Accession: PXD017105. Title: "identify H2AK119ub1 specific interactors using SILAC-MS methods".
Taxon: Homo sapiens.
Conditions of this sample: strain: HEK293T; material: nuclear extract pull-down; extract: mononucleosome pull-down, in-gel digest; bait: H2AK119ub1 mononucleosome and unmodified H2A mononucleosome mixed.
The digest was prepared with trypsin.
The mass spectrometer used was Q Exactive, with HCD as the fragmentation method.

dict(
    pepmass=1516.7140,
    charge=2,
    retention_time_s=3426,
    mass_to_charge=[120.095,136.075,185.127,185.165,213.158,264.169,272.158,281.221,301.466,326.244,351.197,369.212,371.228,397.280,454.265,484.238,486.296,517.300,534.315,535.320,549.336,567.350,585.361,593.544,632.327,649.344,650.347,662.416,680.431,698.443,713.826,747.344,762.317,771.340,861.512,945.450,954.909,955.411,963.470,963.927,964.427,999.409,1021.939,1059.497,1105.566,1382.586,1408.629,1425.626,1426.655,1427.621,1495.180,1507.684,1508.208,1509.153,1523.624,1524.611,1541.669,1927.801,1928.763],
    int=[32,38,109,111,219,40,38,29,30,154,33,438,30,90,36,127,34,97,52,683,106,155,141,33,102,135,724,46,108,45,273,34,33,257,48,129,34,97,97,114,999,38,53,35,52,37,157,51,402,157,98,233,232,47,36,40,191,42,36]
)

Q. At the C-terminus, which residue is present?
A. Arginine (R)

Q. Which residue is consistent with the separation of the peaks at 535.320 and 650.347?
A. Here the gap is 115.027, a match for aspartate (D) with its residue mass of 115.027.

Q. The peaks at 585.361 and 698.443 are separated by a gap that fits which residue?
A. It works out to 113.082, which fits leucine or isoleucine (L/I) (residue mass 113.084).

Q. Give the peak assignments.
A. 136.08: immonium Y | 185.13: y(1) | 185.17: a(2) | 213.16: b(2) | 264.17: int R[+10.0083]P | 272.16: y(2) | 326.24: b(3) | 351.20: y(3)-H2O | 369.21: y(3) | 371.23: int VIAS | 397.28: b(4) | 535.32: y(4) | 567.35: b(6)-H2O | 585.36: b(6) | 632.33: y(5)-H2O | 650.35: y(5) | 680.43: b(7)-H2O | 698.44: b(7) | 771.34: y(13)++ | 861.51: b(8) | 945.45: y(8)-H2O | 955.41: y(17)-H2O++ | 963.47: y(8) | 964.43: y(17)++ | 1021.94: y(18)++ | 1059.50: y(9)-H2O | 1105.57: b(10) | 1408.63: y(12)-H2O | 1426.66: y(12) | 1508.21: p-NH3++ | 1541.67: y(13)

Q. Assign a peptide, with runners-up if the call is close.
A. LVIASTLYEDGTLDDGEYNPTDDR[+10.0083]PSR[+10.0083], probability 99%

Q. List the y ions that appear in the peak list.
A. y1, y2, y3, y4, y5, y8, y12, y13, y17 and y18.